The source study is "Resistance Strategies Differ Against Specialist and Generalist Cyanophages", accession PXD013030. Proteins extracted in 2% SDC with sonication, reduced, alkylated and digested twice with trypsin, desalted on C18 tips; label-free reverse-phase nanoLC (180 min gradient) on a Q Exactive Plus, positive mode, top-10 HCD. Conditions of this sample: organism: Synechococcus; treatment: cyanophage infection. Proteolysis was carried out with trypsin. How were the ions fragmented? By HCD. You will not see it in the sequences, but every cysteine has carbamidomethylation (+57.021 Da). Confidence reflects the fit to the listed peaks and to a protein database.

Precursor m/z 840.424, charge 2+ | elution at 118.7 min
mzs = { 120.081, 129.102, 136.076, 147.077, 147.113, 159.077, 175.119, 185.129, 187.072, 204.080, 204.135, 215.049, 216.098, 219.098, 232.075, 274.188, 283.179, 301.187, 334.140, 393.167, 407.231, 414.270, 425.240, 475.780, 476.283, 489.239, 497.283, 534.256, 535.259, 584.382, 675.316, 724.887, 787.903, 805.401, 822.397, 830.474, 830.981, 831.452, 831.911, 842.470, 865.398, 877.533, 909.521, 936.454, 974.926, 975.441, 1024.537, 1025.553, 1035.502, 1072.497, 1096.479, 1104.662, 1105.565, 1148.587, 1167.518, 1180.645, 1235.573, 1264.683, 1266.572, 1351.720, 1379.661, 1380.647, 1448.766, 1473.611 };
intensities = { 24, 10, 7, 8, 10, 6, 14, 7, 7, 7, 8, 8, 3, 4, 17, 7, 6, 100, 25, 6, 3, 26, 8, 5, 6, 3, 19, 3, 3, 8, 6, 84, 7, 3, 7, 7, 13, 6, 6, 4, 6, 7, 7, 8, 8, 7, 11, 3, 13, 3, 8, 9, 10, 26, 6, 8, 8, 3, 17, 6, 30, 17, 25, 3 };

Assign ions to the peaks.
129.102 y1-H2O
147.113 y1
204.080 a2
204.135 y2
232.075 b2
283.179 y3-H2O
301.187 y3
414.270 y4
584.382 y6
724.887 y15++
831.911 parent-NH3++
877.533 y9
1096.479 b11
1104.662 y12
1167.518 b12
1264.683 y13
1266.572 b13
1351.720 y14
1379.661 b14
1448.766 y15

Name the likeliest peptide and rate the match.
ACPSCGGLGHVAVLPGK
Confidence: firm

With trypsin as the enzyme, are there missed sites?
No missed sites.

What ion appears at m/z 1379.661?
Identity of m/z 1379.661: b14 - the first 14 residues (ACPSCGGLGHVAVL), charge 1+.

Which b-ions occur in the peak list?
b2, b11, b12, b13 and b14.

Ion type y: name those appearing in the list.
y1, y2, y3, y4, y6, y9, y12, y13, y14 and y15.